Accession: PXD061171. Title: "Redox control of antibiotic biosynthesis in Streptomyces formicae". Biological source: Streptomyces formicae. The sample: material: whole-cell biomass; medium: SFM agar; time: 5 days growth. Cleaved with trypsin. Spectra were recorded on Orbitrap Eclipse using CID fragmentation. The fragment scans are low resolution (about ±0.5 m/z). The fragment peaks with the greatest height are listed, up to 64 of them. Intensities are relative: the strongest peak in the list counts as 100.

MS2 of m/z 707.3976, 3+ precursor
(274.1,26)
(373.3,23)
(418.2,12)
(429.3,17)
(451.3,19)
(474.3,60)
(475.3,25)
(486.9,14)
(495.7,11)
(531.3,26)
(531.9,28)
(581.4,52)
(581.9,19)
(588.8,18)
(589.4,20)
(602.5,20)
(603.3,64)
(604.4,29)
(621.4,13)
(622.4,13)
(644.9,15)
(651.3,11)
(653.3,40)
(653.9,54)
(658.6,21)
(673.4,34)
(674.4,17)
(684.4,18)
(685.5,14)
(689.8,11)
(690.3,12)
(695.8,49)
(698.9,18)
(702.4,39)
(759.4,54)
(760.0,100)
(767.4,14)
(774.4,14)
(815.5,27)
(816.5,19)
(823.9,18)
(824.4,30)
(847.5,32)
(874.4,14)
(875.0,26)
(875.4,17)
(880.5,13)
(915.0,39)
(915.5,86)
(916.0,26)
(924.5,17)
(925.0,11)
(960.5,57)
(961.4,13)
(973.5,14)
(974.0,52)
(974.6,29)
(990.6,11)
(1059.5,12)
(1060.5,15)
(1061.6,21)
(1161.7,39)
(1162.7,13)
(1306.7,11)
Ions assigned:
274.1,y2
373.3,y3
474.3,y4
603.3,y5
702.4,y6
815.5,y7
1059.5,y9
760.0,y14++
418.2,b1
602.5,b3
673.4,b4
774.4,b5
875.4,b6
990.6,b7
1061.6,b8
531.3,b8++
588.8,b9++
653.3,b10++
759.4,b12++
824.4,b13++
874.4,b14++
924.5,b15++
974.0,b16++
684.4,y6-H2O
915.0,b15-H2O++
475.3,y4 iso1
604.4,y5 iso1
674.4,b4 iso1
Top hit: (tmtpro)-IALATTDADEIVETVVR - 0.99
Molecular formula: C86[13C]7H159N21[15N]2O32
Calculated monoisotopic mass: 2119.1697 Da
Mass error: +0.6 ppm
Share of listed intensity explained: 50%
Bond coverage: 15 of 16
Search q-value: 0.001
Precursor neutral mass: 2119.171 Da
Peptide ends: one end was not made by the enzyme
Residues the ladder does not order: A2-L3